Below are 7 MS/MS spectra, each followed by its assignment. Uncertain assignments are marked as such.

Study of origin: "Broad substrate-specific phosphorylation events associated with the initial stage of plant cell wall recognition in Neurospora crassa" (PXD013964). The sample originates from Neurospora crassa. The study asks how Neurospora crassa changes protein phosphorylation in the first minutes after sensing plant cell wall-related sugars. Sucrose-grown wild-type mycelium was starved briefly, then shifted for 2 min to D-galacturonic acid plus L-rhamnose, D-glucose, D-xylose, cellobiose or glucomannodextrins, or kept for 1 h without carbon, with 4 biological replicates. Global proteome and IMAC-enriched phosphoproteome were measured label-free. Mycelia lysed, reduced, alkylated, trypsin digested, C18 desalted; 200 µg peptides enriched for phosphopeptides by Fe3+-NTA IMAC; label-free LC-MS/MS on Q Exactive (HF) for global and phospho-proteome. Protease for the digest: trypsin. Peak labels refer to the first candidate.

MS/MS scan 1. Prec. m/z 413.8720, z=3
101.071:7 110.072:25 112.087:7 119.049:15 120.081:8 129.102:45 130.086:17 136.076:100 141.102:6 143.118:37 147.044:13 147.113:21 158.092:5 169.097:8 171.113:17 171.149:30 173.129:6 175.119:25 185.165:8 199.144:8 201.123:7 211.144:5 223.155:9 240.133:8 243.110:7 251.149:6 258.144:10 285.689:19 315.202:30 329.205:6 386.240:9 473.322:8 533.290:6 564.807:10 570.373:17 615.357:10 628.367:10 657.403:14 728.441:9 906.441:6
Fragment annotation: Imm-Y at 136.076; y1-H2O at 129.102; y1 at 147.113; y1-NH3 at 130.086; y2-H2O at 258.144; Imm-Q at 101.071; y7 at 906.441; y4 at 533.290
Putative IDs:
  YGLNQMKEEK	probable, 90%
Chemical formula: C53H86N14O18S; Monoisotopic mass: 1238.5965 Da; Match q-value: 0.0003; Species: Neurospora crassa; Order not fixed by the main ion series: Y1-L3, N4-M6, K7-E9

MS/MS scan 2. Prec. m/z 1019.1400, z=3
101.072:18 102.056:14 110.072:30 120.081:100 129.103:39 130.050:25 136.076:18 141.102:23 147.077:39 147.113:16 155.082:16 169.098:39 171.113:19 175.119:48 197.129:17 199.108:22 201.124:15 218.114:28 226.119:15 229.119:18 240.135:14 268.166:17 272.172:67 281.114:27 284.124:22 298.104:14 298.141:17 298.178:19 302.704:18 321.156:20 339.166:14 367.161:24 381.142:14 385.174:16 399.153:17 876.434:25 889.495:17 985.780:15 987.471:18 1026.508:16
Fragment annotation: y1-H2O at 129.103; y8 at 876.434; Imm-Q at 101.072; b4-H2O at 385.174; y1 at 147.113; a1 at 102.056
Putative IDs:
  ESSVEPAVQATEDLTIS[Phospho]DVKPSTEVTDK	unlikely, 25%
  ESS[Phospho]VEPAVQATEDLTISDVKPSTEVTDK	unlikely, 10%
  ESSVEPAVQATEDLT[Phospho]ISDVKPSTEVTDK	unlikely, 10%
  ES[Phospho]SVEPAVQATEDLTISDVKPSTEVTDK	unlikely, 5%

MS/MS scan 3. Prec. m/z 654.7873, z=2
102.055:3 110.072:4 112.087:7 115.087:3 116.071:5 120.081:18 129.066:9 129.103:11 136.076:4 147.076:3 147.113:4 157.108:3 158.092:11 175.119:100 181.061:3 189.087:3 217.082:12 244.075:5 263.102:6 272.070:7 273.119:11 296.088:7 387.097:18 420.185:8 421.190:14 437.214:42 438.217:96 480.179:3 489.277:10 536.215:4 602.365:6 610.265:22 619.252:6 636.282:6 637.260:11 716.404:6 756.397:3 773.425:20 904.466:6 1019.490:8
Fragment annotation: y1 at 175.119; y7 at 773.425; b3-H2O at 387.097; y1-NH3 at 158.092; y4 at 489.277; y9 at 1019.490; Imm-R-NH3 at 112.087; b2-H2O at 272.070; y5 at 602.365; y8 at 904.466; y6 at 716.404; a1 at 102.055; y7-NH3 at 756.397; y1-H2O at 157.108
Putative IDs:
  EC[Carbamidomethyl]DMGNLSQVR	confident, 99%
Chemical formula: C50H85N17O20S2; Monoisotopic mass: 1307.5598 Da; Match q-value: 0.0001; Species: Neurospora crassa; Order not fixed by the main ion series: E1-C2, S8-V10

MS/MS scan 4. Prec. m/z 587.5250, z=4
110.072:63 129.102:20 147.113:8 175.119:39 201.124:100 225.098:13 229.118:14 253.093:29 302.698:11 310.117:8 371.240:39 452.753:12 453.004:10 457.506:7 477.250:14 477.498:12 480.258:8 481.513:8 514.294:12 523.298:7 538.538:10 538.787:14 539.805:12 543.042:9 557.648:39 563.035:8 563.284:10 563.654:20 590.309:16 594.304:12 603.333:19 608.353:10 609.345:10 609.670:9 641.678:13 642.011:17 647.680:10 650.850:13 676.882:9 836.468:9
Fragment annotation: a2 at 201.124; Imm-H at 110.072; y1 at 175.119; y3 at 371.240; DH internal at 253.093; b2 at 229.118; DH-CO internal at 225.098; y6-H3PO4 at 608.353; y10-H2O(2+) at 563.284; precursor-H3PO4(4+) at 563.035; DHG internal at 310.117; y10-H3PO4(2+) at 523.298
Putative IDs:
  DIDHGMIS[Phospho]VRPPSRPAS[Phospho]PVR	possible, 60%
  DIDHGMISVRPPS[Phospho]RPAS[Phospho]PVR	unlikely, 25%
Species: Neurospora crassa

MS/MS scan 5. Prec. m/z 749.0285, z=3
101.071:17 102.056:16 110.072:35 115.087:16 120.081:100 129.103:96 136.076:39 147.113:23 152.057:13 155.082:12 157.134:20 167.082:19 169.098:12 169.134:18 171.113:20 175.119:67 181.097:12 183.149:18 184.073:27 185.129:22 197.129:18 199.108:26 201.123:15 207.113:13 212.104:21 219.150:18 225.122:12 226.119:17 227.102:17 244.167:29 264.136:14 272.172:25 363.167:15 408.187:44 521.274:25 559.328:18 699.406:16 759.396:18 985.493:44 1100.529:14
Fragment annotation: y1 at 175.119; y9 at 985.493; b4-H3PO4 at 408.187; b5-H3PO4 at 521.274; y7 at 759.396; a2 at 197.129; y5 at 559.328; Imm-Q at 101.071; Imm-E at 102.056; y10 at 1100.529; b2-H2O at 207.113; b2 at 225.122
Putative IDs:
  [Gln->pyro-Glu]-QIS[Phospho]NLIEGVKDPEAEAEAIR	probable, 90%
Chemical formula: C93H154N25O37P; Monoisotopic mass: 2244.0675 Da; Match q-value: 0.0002; Species: Neurospora crassa; Order not fixed by the main ion series: Q1-I2, S3-K10, P12-E13, A14-E15, A16-I19

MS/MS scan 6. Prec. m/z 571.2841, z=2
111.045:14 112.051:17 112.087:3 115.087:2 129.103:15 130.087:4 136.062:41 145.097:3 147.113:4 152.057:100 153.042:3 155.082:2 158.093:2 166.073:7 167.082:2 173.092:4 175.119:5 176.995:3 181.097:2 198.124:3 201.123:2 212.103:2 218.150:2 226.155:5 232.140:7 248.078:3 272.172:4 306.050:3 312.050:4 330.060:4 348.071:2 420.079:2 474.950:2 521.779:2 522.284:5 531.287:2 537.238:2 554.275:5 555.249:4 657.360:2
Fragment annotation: y1-H2O at 129.103; y1 at 147.113; y1-NH3 at 130.087; b2-H3PO4 at 198.124; y4 at 531.287
Putative IDs:
  KS[Phospho]TLTQQQK	likely, 65%
  KST[Phospho]LTQQQK	unlikely, 10%
  KSTLT[Phospho]QQQK	unlikely, 10%
Species: Neurospora crassa

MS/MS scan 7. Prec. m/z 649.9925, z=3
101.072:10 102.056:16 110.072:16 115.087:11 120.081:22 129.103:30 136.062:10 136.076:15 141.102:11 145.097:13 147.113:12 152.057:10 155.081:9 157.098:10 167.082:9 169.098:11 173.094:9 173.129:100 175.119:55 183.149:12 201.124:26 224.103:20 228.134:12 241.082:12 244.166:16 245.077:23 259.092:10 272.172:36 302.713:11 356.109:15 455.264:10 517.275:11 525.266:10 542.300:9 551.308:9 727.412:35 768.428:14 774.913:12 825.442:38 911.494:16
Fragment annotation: a2 at 173.129; y1 at 175.119; y15-H3PO4(2+) at 825.442; y6 at 727.412; b2 at 201.124; y8 at 911.494; y14-H3PO4(2+) at 774.913; y4 at 517.275; Imm-Q at 101.072
Putative IDs:
  SLTGNRLS[Phospho]QPSPIQVDR	likely, 75%
  SLTGNRLSQPS[Phospho]PIQVDR	unlikely, 5%
Species: Neurospora crassa